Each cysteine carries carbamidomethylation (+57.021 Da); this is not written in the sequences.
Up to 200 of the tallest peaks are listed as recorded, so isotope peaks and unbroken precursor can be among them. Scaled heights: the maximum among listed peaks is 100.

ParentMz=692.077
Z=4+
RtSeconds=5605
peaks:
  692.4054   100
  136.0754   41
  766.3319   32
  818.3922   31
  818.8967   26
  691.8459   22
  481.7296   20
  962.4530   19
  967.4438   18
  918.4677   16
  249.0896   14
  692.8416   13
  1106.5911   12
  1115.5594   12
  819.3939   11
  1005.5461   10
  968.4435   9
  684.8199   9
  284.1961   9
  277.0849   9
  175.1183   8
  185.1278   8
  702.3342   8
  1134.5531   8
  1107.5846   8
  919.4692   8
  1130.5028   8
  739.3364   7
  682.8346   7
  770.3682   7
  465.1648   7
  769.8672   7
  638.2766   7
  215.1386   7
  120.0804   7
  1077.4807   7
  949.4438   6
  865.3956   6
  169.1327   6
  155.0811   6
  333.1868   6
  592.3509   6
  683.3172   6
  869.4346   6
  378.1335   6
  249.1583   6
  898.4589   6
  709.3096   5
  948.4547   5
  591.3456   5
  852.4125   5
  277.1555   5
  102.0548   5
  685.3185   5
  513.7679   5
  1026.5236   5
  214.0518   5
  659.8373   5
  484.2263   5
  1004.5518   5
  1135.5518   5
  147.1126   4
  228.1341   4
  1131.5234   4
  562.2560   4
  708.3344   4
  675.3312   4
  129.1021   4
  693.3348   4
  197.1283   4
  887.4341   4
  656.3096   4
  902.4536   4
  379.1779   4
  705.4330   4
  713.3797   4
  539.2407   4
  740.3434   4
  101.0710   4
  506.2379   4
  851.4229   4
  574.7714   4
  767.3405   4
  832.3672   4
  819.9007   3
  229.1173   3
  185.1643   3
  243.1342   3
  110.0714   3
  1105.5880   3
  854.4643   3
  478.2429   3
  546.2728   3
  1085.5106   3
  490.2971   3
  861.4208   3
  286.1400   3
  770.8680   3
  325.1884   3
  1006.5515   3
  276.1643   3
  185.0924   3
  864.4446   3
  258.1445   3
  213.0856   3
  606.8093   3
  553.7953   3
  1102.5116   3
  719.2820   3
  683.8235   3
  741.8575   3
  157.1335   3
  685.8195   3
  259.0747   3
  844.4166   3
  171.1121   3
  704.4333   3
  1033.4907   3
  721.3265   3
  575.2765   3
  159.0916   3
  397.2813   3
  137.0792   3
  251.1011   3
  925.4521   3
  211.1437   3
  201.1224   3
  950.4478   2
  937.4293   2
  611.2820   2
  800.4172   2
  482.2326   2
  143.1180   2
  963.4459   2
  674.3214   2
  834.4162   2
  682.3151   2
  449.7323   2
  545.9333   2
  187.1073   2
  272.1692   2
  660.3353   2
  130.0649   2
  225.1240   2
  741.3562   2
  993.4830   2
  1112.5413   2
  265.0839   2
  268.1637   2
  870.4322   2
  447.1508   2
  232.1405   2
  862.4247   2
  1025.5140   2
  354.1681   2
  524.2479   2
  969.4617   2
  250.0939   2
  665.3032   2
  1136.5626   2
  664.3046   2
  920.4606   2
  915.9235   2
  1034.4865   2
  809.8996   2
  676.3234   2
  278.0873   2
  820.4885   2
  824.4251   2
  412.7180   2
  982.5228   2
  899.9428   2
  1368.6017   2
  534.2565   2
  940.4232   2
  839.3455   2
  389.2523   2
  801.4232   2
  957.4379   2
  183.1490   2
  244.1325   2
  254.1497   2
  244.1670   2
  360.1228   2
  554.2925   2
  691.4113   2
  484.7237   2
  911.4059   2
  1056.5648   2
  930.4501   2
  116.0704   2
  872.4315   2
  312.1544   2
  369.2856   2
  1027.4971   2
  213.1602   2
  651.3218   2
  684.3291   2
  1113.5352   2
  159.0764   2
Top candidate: EGHSISAGLDYPGIGPEHSWLNDTGR (firm, 99%)
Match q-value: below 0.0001
Neutral mass: 2764.279 Da
Order not fixed by the main ion series: E1-I5, P16-E17, N22-D23
Fragment annotation:
102.0548  a1
110.0714  H immonium
136.0754  Y immonium
137.0792  Y immonium 13C
159.0764  a2
159.0916  W immonium
175.1183  y1
228.1341  internal GIG
232.1405  y2
268.1637  internal PGI
286.1400  internal GLD
325.1884  internal PGIG
333.1868  y3
484.2263  b10^2
484.7237  b10^2 13C
506.2379  b5-H2O
524.2479  b5
534.2565  y9-H2O^2
545.9333  y15^3
546.2728  y15^3 13C
562.2560  y5
611.2820  b6
656.3096  y11^2
664.3046  b7-H2O
675.3312  y6
676.3234  y18^3
682.3151  b7
684.8199  y12^2
685.3185  y12^2 13C
685.8195  y12^2 13C2
721.3265  b8-H2O
739.3364  b8
740.3434  b8 13C
741.3562  y13^2
741.8575  y13^2 13C
769.8672  y14^2
770.3682  y14^2 13C
770.8680  y14^2 13C2
818.3922  y15^2
818.8967  y15^2 13C
819.3939  y15^2 13C2
819.9007  y15^2 13C3
824.4251  a9
834.4162  b9-H2O
852.4125  b9
861.4208  y7
862.4247  y7 13C
899.9428  y16^2
930.4501  y8-H2O
948.4547  y8
949.4438  b10-H2O
950.4478  b10-H2O 13C
957.4379  y17^2
967.4438  b10
968.4435  b10 13C
1033.4907  y19-H2O^2
1085.5106  y9
1102.5116  b21^2
1112.5413  y21-H2O^2
1130.5028  b11
1368.6017  y12
Probably co-isolated: IAVISNDSSIDPVGACVGM(+15.99)R [z=3] - b2 185.1278, b3 284.1961, b4 397.2813, y4 478.2429, y5 638.2766, y6 709.3096, b7 713.3797, y7 766.3319, b8 800.4172, y8 865.3956, y9 962.4530, y10 1077.4807, b11 1115.5594

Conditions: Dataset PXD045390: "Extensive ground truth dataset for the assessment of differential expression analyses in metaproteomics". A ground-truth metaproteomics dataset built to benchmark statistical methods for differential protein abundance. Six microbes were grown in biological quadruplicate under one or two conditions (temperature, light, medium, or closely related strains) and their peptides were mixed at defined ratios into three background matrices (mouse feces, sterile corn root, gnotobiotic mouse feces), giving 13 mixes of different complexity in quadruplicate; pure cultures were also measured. Proteins were subjected to digestion with trypsin. The instrument was Orbitrap Exploris 480, and the fragmentation method was HCD.